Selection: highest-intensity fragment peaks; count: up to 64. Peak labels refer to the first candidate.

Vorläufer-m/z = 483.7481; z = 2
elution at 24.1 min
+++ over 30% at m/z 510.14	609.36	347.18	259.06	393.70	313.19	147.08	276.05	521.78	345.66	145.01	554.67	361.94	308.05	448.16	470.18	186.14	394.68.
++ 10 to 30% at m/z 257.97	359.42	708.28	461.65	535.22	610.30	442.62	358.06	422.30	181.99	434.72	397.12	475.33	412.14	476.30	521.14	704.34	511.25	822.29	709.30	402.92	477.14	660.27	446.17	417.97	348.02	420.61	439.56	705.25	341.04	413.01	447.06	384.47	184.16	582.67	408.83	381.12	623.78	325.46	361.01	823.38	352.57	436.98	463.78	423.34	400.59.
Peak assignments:
  147.08 y1
  276.05 y2
  347.18 y3
  510.14 y4
  609.36 y5
  708.28 y6
  822.29 y7
  145.01 b2
  259.06 b3
  358.06 b4
  511.25 y4 M+1
  610.30 y5 M+1
Assignment: SGNVVYAEK (very high)
PTMs: none; Chemical formula: C42H67N11O15; Mass error: -0.2 ppm; Cleavages seen: 7 of 8; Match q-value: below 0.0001; Protein: Probable tRNA sulfurtransferase (thiI, D6GRT1); Residues: 159-167; Neutral mass: 965.482 Da

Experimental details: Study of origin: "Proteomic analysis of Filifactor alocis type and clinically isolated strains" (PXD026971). In terms of species, the sample is from Filifactor alocis. Protein digestion was performed with trypsin. Instrument: Orbitrap Fusion; fragmentation: HCD. Fragments were measured at unit resolution, so match them within 0.5 m/z.